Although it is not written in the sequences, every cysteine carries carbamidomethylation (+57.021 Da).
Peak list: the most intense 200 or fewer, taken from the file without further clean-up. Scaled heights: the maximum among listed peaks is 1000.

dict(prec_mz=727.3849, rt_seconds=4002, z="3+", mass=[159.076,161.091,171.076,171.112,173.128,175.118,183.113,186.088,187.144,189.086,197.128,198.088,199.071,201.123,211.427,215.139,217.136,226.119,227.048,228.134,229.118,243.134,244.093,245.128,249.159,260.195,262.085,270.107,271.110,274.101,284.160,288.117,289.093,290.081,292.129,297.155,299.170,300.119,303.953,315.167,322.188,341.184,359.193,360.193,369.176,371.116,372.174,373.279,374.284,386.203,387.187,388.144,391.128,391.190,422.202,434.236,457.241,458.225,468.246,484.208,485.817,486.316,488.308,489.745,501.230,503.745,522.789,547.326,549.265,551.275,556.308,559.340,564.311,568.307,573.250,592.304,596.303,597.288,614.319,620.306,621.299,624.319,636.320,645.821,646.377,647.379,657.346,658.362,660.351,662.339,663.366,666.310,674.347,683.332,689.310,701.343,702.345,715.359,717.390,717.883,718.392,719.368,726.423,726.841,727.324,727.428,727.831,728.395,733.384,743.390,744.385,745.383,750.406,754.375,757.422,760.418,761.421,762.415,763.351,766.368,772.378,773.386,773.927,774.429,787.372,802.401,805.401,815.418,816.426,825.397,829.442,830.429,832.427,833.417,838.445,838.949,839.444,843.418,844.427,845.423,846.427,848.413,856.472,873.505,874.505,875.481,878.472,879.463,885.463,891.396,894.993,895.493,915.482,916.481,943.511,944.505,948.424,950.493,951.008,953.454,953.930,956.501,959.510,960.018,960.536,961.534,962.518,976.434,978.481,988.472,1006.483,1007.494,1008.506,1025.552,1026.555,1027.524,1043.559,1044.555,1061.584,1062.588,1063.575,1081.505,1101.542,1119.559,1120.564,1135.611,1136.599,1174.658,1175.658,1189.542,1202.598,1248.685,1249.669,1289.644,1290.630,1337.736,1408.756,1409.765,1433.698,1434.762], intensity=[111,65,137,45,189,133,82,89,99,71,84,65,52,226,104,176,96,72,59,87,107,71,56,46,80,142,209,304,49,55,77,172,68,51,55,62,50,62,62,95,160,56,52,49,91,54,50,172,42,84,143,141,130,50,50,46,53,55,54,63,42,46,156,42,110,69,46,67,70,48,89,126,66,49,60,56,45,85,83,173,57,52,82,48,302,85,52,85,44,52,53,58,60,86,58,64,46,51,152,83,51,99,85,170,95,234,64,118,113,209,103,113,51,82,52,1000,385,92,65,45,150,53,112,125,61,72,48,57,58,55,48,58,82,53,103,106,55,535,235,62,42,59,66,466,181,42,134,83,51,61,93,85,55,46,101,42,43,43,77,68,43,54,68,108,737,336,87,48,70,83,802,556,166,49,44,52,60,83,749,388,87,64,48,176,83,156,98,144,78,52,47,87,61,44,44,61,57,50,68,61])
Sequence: GTEVADKAAYLTSLNSADLLK, probability 0.99
Molecular formula: C95H158N24O34; Precursor error: -2.0 ppm; Bond coverage: 18 of 20; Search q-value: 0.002; Taxon: Mus musculus; Precursor neutral mass: 2179.133 Da; Cleavage: one end was not made by the enzyme; Order not shown by the fragments: G1-T2, L20-K21
Fragment annotation: b2 = 159.08; TS-CO internal = 161.09; TS-H2O internal = 171.08; VA internal = 171.11; SL-CO internal = 173.13; SL-H2O internal = 183.11; y3(2+) = 187.14; TS internal = 189.09; LT-H2O internal = 197.13; SL internal = 201.12; LT internal = 215.14; LN internal = 228.13; EV internal = 229.12; y2 = 260.20; b3-H2O = 270.11; b3-H2O M+1 = 271.11; SAD internal = 274.10; b3 = 288.12; ADK internal = 315.17; a4 = 359.19; b4-H2O = 369.18; y3 = 373.28; y3 M+1 = 374.28; ADKA internal = 386.20; b4 = 387.19; NSAD internal = 388.14; KAAY internal = 434.24; b5 = 458.23; y4 = 488.31; b10(2+) = 503.75; y10-NH3(2+) = 522.79; b11-H2O(2+) = 551.28; y5 = 559.34; b6 = 573.25; b13-NH3(2+) = 645.82; y6 = 646.38; y6 M+1 = 647.38; y12-H2O(2+) = 660.35; b7-H2O = 683.33; b7 = 701.34; b7 M+1 = 702.35; y7-NH3 = 743.39; a8 = 744.39; b8-H2O = 754.38; y7 = 760.42; y7 M+1 = 761.42; b8 = 772.38; b8 M+1 = 773.39; b16-H2O(2+) = 802.40; a9 = 815.42; a9 M+1 = 816.43; b9-H2O = 825.40; b9 = 843.42; b9 M+1 = 844.43; b9 M+2 = 845.42; b9 M+3 = 846.43; y8-NH3 = 856.47; y8 = 873.51; y8 M+1 = 874.51; y9-NH3 = 943.51; y9 = 960.54; y9 M+1 = 961.53; a10 = 978.48; b10-H2O = 988.47; b10 = 1006.48; b10 M+1 = 1007.49; b10 M+2 = 1008.51; y10-H2O = 1043.56; y10-NH3 = 1044.56; y10 = 1061.58; y10 M+1 = 1062.59; b11-H2O = 1101.54; b11 = 1119.56; b11 M+1 = 1120.56; y11 = 1174.66; y11 M+1 = 1175.66; b12-H2O = 1202.60; b13-H2O = 1289.64; b13-NH3 = 1290.63; y12 = 1337.74; y13 = 1408.76; y13 M+1 = 1409.77

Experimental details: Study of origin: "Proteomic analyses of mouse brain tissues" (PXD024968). Sample organism: Mus musculus. Protease for the digest: trypsin. Fragmentation was carried out by HCD, with Q Exactive HF as the instrument.